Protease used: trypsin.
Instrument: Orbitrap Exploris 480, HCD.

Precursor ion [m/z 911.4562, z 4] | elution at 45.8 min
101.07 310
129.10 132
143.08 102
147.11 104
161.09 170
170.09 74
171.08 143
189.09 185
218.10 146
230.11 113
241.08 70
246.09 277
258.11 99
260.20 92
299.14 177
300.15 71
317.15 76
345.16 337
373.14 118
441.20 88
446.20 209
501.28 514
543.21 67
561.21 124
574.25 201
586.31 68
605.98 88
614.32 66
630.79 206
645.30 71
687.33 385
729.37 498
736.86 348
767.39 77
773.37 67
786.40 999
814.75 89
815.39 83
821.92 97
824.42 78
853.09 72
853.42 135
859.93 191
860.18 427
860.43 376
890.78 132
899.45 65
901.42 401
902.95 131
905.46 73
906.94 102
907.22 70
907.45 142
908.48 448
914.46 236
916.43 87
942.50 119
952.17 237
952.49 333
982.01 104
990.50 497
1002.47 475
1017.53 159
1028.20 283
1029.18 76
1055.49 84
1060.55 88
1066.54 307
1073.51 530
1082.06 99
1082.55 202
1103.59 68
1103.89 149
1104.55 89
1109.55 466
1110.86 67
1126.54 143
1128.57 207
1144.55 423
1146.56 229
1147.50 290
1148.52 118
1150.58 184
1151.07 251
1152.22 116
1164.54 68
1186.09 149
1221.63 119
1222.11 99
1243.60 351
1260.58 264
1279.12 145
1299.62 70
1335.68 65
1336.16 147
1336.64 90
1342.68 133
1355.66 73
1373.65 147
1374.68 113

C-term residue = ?
Residue: lysine (K).

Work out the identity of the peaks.
101.07 is imm. Q; 129.10 is y1-H2O; 147.11 is y1; 161.09 is a2; 171.08 is b2-H2O; 189.09 is b2; 230.11 is internal ASA; 258.11 is internal DAA; 260.20 is y2; 299.14 is b3-H2O; 317.15 is b3; 373.14 is internal QED; 543.21 is b5-H2O; 561.21 is b5; 586.31 is y11-H2O^2+; 605.98 is y17^3+; 767.39 is y21^3+; 814.75 is y23^3+; 824.42 is y15^2+; 853.09 is y24^3+; 853.42 is y24^3+ 13C; 859.93 is y16^2+; 890.78 is y25^3+; 899.45 is y17-H2O^2+; 906.94 is precursor-H2O^4+; 908.48 is y17^2+; 914.46 is y26^3+; 952.17 is y27^3+; 982.01 is y18^2+; 990.50 is y28^3+; 1017.53 is y19^2+; 1028.20 is y29^3+; 1066.54 is y30^3+; 1082.06 is y20^2+; 1109.55 is y31^3+; 1150.58 is y21^2+; 1152.22 is y32^3+; 1186.09 is y22^2+; 1221.63 is y23^2+; 1279.12 is y24^2+; 1335.68 is y25^2+

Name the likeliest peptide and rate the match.
STQEDIDLALDAAHEAFPAWSNASATERSNALLK
Match confidence: strong, 90%